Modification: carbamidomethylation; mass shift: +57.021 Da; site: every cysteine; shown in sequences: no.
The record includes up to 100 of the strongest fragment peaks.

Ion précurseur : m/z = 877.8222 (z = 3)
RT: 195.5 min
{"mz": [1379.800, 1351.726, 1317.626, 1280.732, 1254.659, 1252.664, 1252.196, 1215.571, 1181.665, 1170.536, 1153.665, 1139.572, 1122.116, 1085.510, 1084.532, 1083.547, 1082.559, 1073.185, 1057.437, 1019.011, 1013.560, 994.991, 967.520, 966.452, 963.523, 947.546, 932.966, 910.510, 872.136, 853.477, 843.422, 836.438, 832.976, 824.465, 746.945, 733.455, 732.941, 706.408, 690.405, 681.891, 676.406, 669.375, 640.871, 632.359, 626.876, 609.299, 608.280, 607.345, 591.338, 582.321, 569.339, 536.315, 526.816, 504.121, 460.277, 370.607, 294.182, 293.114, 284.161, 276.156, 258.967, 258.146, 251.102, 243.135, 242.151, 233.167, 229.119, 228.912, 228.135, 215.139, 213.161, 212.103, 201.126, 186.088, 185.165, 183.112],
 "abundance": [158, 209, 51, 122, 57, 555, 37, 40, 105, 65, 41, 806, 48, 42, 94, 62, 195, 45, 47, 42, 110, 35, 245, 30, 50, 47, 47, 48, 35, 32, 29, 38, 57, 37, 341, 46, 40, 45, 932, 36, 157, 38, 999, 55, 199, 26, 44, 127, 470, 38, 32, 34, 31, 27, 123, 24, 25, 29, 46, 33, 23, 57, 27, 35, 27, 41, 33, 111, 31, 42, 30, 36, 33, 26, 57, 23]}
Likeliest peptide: KGILERLNAGEVVIGDGGFVFALEK [0.99]
Calculated monoisotopic mass: 2630.4432 Da | Share of listed intensity explained: 76% | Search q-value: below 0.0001 | Precursor neutral mass: 2630.445 Da | Order taken from the database: G2-G10, E24-K25
Explained peaks:
- 640.871: b12²⁺
- 690.405: b13²⁺
- 1139.572: y11
- 1252.664: y12
- 591.338: b11²⁺
- 746.945: b14²⁺
- 967.520: y9
- 1351.726: y13
- 1082.559: y10
- 1379.800: b13
- 607.345: y5
- 460.277: y4
- 1280.732: b12
- 1181.665: b11
- 258.146: y2-H2O
- 185.165: internal VI-CO
- 832.976: b16²⁺
- 632.359: b12-NH3²⁺
- 963.523: b19²⁺
- 1122.116: b22²⁺
- 910.510: y8
- 706.408: y6
- 215.139: internal LE-CO
- 1153.665: a11
- 1252.196: y24²⁺
- 824.465: b16-NH3²⁺
- 681.891: b13-NH3²⁺
- 243.135: internal LE
- 872.136: parent-NH3³⁺
- 229.119: internal EV
- 201.126: internal EV-CO
- 276.156: y2
- 853.477: y7
- 228.135: internal LN
- 526.816: b10²⁺
- 213.161: internal VI
- 186.088: internal NA

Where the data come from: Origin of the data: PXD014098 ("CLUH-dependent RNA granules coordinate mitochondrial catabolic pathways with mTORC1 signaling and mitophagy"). The sample derives from Mus musculus. Sample details: material: primary hepatocytes; genotype: liver-specific Cluh knockout. Digest: trypsin. The spectra come from Q Exactive, and fragmentation was by HCD.